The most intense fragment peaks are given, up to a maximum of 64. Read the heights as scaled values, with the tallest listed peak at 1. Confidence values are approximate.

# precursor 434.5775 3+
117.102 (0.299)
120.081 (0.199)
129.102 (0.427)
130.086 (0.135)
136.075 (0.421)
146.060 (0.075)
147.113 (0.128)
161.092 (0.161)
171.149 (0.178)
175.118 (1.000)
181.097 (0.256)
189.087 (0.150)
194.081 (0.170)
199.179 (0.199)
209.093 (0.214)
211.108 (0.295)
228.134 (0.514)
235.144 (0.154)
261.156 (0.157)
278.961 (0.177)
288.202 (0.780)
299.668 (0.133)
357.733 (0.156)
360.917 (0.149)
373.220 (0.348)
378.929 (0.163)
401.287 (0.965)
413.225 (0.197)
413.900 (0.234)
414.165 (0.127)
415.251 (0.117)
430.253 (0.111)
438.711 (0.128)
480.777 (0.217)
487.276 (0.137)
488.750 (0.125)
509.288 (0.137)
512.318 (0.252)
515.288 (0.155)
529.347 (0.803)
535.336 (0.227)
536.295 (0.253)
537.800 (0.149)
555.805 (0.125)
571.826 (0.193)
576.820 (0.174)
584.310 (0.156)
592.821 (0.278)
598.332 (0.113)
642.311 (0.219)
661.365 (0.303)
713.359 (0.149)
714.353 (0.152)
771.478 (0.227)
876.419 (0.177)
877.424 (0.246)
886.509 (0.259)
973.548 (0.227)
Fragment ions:
y1	175.118
y3	401.287
y4	529.347
y2	288.202
b2	228.134
b2-17	211.108
y9-18^2	592.821
y6	886.509
y4-17	512.318
y7	973.548
y5	771.478
internal TS-28	161.092
internal TS	189.087
y8^2	537.800
y7^2	487.276
Candidate peptides:
1. VQTSDK(gg)QLLR | 99%
PTMs: a diglycine remnant of ubiquitin on K6
Molecular formula: C54H96N18O19
Theoretical neutral mass: 1300.7099 Da
Explained intensity: 43%
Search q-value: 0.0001
Protein: Isoform 2 of PDZ and LIM domain protein 7 (Pdlim7, Q3TJD7-2)
Residues: 94-103
Residues the ladder does not order: V1-Q2

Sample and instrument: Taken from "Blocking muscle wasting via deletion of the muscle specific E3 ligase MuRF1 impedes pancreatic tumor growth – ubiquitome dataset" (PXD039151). The specimen is from Mus musculus. Tibialis anterior muscles pooled per group (3-6 mice), proteins extracted and trypsin digested, diGly (K-ε-GG) peptides enriched with the PTMScan Ubiquitin Remnant Motif kit, LC-MS/MS on Orbitrap Fusion Lumos. Sample conditions: material: tibialis anterior muscle (pooled); extract: diGly (K-ε-GG) ubiquitin remnant peptide enrichment. Proteolysis: trypsin. The instrument was Orbitrap Fusion Lumos, and the fragmentation method was HCD.